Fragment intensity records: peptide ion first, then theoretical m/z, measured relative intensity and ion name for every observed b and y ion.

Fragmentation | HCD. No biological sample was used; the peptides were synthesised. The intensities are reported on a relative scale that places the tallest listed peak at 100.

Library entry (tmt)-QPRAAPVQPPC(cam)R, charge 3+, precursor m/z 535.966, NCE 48
175.1190 56 y1+
216.6048 1 y3++
265.1312 7 y4++
306.1950 44 b3++
335.1496 7 y2+
341.7135 11 b4++
358.2288 100 b1+
377.2321 75 b5++
425.7585 35 b6++
432.2024 30 y3+
455.2816 4 b2+
475.2927 52 b7++
529.2551 80 y4+
539.3220 34 b8++
611.3827 3 b3+
624.8351 10 y11++
657.3137 15 y5+
682.4198 2 b4+
753.4569 3 b5+
756.3821 12 y6+
850.5096 2 b6+
853.4349 25 y7+
924.4720 9 y8+
949.5781 7 b7+
995.5091 11 y9+
1077.6366 3 b8+

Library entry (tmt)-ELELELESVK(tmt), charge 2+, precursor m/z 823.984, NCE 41
359.2128 100 b1+
376.2757 64 y1+
472.2969 43 b2+
475.3441 19 y2+
562.3762 34 y3+
601.3395 95 b3+
691.4188 15 y4+
714.4235 34 b4+
804.5028 13 y5+
843.4661 56 b5+
933.5454 7 y6+
956.5502 15 b6+
1046.6295 5 y7+
1085.5928 14 b7+
1172.6248 6 b8+
1175.6721 3 y8+
1288.7561 2 y9+

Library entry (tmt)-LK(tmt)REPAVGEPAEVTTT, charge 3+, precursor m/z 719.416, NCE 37
120.0655 6 y1+
221.1132 11 y2+
493.3316 4 b4++
577.3765 3 b6++
626.9107 5 b7++
655.4214 6 b8++
719.9427 51 b9++
768.4691 12 b10++
803.9877 34 b11++
868.5090 100 b12++
918.0432 12 b13++
968.5670 3 b14++
985.6559 2 b4+
1438.8782 2 b9+

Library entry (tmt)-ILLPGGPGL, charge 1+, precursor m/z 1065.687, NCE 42
286.1761 17 y3+
343.1976 5 y4+
343.2543 100 b1+
400.2191 1 y5+
456.3383 60 b2+
497.2718 5 y6+
569.4224 8 b3+

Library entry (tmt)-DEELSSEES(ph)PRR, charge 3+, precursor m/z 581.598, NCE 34
166.1137 2 y2++
175.1190 45 y1+
214.6400 49 y3++
345.1971 15 b1+
428.2728 3 y3+
474.2397 24 b2+
595.2712 3 y4+
603.2823 100 b3+
716.3664 38 b4+
803.3984 18 b5+
890.4305 10 b6+
1019.4730 13 b7+

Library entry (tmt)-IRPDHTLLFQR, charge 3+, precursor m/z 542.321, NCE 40
175.1190 49 y1+
250.1813 7 b2++
298.7077 2 b3++
303.1775 4 y2+
343.2543 17 b1+
356.2212 100 b4++
424.7506 7 b5++
450.2459 10 y3+
457.7640 8 y7++
475.2745 15 b6++
531.8165 25 b7++
563.3300 16 y4+
588.3585 15 b8++
641.8544 2 y10++
661.8928 3 b9++
676.4141 20 y5+
711.4351 9 b4+
725.9221 6 b10++
777.4617 18 y6+
848.4940 1 b5+
914.5207 35 y7+
1029.5476 2 y8+
1126.6003 8 y9+

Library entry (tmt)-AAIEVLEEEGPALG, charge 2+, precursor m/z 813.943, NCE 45
189.1234 2 y2+
301.2073 18 b1+
357.2133 4 y4+
372.2444 38 b2+
485.3285 28 b3+
614.3711 100 b4+
713.4395 63 b5+
826.5236 19 b6+
955.5662 12 b7+
1084.6088 3 b8+
1213.6514 1 b9+
1270.6729 1 b10+

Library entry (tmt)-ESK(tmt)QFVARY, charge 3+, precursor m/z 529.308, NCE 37
182.0812 8 y1+
338.1823 3 y2+
359.2128 17 b1+
402.2550 23 b3++
409.2194 7 y3+
446.2448 5 b2+
466.2843 71 b4++
508.2878 8 y4+
539.8185 100 b5++
570.8400 8 y7++
589.3527 62 b6++
614.3560 34 y8++
624.8713 52 b7++
655.3562 11 y5+
783.4148 11 y6+

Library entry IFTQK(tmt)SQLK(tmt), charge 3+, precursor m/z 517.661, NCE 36
245.1835 2 y2++
261.1598 18 b2+
362.2074 3 b3+
376.2757 97 y1+
424.2656 2 b5++
489.3598 100 y2+
531.3578 40 y5++
595.3871 22 y6++
617.4184 11 y3+
645.9109 80 y7++
704.4504 33 y4+
719.4451 31 y8++
934.5559 1 b6+

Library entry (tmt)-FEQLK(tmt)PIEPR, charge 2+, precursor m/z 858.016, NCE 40
175.1190 30 y1+
272.1717 100 y2+
377.2386 18 b1+
401.2143 3 y3+
506.2812 23 b2+
552.8445 17 b5++
601.3709 2 b6++
611.3511 24 y5+
634.3398 35 b3+
657.9129 7 b7++
722.4342 11 b8++
747.4238 22 b4+
968.6090 9 y6+
1081.6931 7 y7+
1104.6818 17 b5+
1201.7345 2 b6+
1209.7517 9 y8+
1314.8186 3 b7+
1338.7943 9 y9+
1443.8612 5 b8+

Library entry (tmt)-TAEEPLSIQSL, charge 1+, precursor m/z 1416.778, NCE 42
132.1019 4 y1+
331.2179 62 b1+
402.2550 62 b2+
531.2976 100 b3+
660.3402 63 b4+
757.3929 32 b5+
870.4770 13 b6+
957.5090 8 b7+

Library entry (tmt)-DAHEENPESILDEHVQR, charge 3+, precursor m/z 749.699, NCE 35
175.1190 46 y1+
270.1561 6 y4++
277.1502 66 b3++
303.1775 17 y2+
341.6715 52 b4++
345.1971 36 b1+
392.1908 14 y6++
402.2459 17 y3+
406.1928 50 b5++
416.2343 59 b2+
448.7329 6 y7++
463.2143 100 b6++
511.7407 19 b7++
539.3049 40 y4+
553.2932 70 b3+
576.2620 14 b8++
668.3475 85 y5+
682.3358 30 b4+
783.3744 66 y6+
811.3784 34 b5+
896.4584 79 y7+
925.4213 60 b6+
1009.5425 30 y8+
1096.5746 84 y9+
1225.6172 23 y10+
1322.6699 41 y11+

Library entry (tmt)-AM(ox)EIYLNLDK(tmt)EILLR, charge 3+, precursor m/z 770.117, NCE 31
175.1190 37 y1+
288.2030 4 y2+
301.2073 11 b1+
401.2871 4 y3+
448.2427 3 b2+
500.8394 100 y6++
514.3712 15 y4+
558.3529 5 y7++
577.2853 7 b3+
614.8950 5 y8++
643.4138 3 y5+
671.9164 5 y9++
690.3694 9 b4+
728.4584 5 y10++
809.9901 7 y11++
833.4680 3 b10++
853.4327 9 b5+
866.5322 14 y12++
897.9893 17 b11++
931.0535 8 y13++
954.5312 11 b12++
966.5168 4 b6+
1000.6716 3 y6+
1004.5712 6 y14++
1011.0733 12 b13++
1067.6154 19 b14++
1080.5597 3 b7+
1115.6986 4 y7+
1228.7826 2 y8+
1308.6707 14 b9+
1342.8256 3 y9+
1455.9097 1 y10+

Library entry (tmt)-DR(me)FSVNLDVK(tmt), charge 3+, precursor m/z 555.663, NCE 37
238.1757 2 y2++
258.1606 8 b2++
331.6948 1 b3++
345.1971 12 b1+
375.2108 11 b4++
376.2757 61 y1+
424.7450 6 b5++
475.3441 80 y2+
481.7665 44 b6++
515.3139 2 b2+
538.3085 12 b7++
590.3711 65 y3+
595.8220 100 b8++
645.3562 10 b9++
660.8955 10 y9++
703.4551 17 y4+
749.4144 3 b4+
817.4981 15 y5+
848.4828 3 b5+
916.5665 3 y6+
962.5257 11 b6+
1003.5985 2 y7+
1075.6097 2 b7+
1190.6367 18 b8+
1289.7051 3 b9+